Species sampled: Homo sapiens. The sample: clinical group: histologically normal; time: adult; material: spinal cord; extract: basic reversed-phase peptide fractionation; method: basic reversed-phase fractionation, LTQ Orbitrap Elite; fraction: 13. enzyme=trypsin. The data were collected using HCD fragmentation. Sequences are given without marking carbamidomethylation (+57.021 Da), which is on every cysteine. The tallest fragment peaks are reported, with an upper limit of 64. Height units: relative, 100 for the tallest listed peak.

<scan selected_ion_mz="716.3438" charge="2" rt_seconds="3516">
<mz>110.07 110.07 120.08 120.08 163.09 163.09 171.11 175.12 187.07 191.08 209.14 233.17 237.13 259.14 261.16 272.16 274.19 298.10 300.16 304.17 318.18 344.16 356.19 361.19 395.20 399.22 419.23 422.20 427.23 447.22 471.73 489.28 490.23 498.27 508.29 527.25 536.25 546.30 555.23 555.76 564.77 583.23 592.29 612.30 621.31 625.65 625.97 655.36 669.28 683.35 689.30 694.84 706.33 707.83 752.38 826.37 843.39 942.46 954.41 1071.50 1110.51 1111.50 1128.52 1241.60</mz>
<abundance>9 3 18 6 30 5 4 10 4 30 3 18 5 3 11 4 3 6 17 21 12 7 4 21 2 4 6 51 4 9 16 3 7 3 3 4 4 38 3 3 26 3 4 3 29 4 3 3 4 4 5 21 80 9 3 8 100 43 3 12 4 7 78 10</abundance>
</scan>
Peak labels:
  175.12 y1 +R
  274.19 y2 +V
  489.28 y4 +TN
  546.30 y5 +G
  706.33 y6 +C
  843.39 y7 +H
  422.20 y7²⁺
  942.46 y8 +V
  471.73 y8²⁺
  1071.50 y9 +E
  536.25 y9²⁺
  1128.52 y10 +G
  564.77 y10²⁺
  1241.60 y11 +L
  621.31 y11²⁺
  191.08 b1 +(carb)-F
  304.17 b2 +L
  361.19 b3 +G
  490.23 b4 +E
  689.30 y6-NH3
  826.37 y7-NH3
  527.25 y9-H2O²⁺
  1110.51 y10-H2O
  1111.50 y10-NH3
  555.76 y10-H2O²⁺
  612.30 y11-H2O²⁺
  163.09 a1
  707.83 precursor-NH3²⁺
  171.11 LG internal
  187.07 GE internal
  209.14 VH-CO internal
  237.13 VH internal
  298.10 HC internal
  300.16 LGE internal
  399.22 LGEV internal
  110.07 immonium H
  120.08 immonium F
Best candidate: (carb)-FLGEVHCGTNVR
Certainty: firm
Modifications: carbamylation on the N-terminus; Elemental formula: C60H94N20O19S; Theoretical neutral mass: 1430.6725 Da; Precursor error: +0.4 ppm; Backbone bonds with an ion: 10 of 11; Source protein: Protein-arginine deiminase type-2 (PADI2, Q9Y2J8); Location: 641-652; Organism: Homo sapiens